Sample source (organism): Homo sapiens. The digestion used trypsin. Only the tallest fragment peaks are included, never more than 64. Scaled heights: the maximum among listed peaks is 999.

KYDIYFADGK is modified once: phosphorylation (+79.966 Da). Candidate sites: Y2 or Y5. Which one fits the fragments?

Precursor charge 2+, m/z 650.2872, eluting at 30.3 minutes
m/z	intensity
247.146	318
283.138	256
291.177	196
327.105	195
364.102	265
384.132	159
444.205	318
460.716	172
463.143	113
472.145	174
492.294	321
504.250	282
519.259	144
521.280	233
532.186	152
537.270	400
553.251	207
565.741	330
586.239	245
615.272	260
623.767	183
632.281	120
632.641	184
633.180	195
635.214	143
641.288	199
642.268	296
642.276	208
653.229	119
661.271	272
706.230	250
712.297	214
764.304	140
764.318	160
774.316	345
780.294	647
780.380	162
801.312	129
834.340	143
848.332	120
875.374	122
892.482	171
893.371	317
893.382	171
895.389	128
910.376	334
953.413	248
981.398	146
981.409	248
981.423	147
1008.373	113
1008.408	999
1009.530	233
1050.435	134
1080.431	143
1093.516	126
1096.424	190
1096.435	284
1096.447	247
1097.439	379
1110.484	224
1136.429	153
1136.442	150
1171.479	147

The modified residue is Y5: KYDIY[+79.9663]FADGK. Fits Y5, not Y2: y6 at 780.294, y7 at 893.382 and y8 at 1008.408.

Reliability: 0.99
Interpreted peaks:
472.15	int. DIY[+79.9663]
519.26	y5-H2O
537.27	y5
586.24	y9^2
635.21	int. YDIY[+79.9663]
641.29	precursor-H2O^2
780.29	y6
875.37	y7-H2O
893.38	y7
910.38	b6
953.41	a7
981.41	b7
1008.41	y8
1096.44	b8
1097.44	b8+i
1136.43	b9-NH3
1171.48	y9